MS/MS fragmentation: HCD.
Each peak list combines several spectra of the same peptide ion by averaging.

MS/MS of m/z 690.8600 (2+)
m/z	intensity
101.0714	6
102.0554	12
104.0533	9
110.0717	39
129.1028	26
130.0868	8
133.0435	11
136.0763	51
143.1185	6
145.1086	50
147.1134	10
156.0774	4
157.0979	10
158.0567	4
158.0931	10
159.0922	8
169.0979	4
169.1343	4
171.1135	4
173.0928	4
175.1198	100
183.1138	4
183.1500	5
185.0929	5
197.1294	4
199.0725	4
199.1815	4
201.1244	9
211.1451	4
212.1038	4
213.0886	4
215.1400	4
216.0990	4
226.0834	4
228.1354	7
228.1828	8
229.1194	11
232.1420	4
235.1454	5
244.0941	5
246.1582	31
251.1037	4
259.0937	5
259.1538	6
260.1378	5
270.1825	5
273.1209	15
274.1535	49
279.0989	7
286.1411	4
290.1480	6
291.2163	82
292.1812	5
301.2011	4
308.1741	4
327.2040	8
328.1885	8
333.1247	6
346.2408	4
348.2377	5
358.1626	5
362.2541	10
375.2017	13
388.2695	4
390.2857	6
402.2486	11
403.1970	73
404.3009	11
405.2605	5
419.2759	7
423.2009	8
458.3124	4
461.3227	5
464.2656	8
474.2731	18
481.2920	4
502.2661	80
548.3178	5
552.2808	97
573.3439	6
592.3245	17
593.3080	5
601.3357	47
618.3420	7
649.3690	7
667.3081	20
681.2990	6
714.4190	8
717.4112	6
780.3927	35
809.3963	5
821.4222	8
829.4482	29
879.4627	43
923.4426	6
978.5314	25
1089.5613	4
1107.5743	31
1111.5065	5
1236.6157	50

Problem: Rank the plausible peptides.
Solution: [iTRAQ4plex]-EEVVIDYVDR
Probability correct: 99%

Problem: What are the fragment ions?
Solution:
175.12 y1
552.28 y4
502.27 b3
403.20 b2
136.08 immonium Y
145.11 tag ion
274.15 b1
601.34 b4
879.46 y7
780.39 y6
246.16 a1
1107.57 y9
829.45 b6
978.53 y8
667.31 y5
474.27 a3
273.12 y2-NH3
375.20 a2
102.06 immonium E
229.12 int(EV)
158.09 y1-NH3
201.12 int(EV-CO)
328.19 int(EVV)
714.42 b5
279.10 int(DY)
290.15 y2
573.34 a4
251.10 int(DY-CO)
1089.56 y9-H2O

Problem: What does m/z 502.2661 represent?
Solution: It is b3 at m/z 502.2661: the first 3 residues (EEV), charge 1+.

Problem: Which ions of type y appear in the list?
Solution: y1, y2, y4, y5, y6, y7, y8 and y9.

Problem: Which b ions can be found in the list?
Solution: b1, b2, b3, b4, b5 and b6.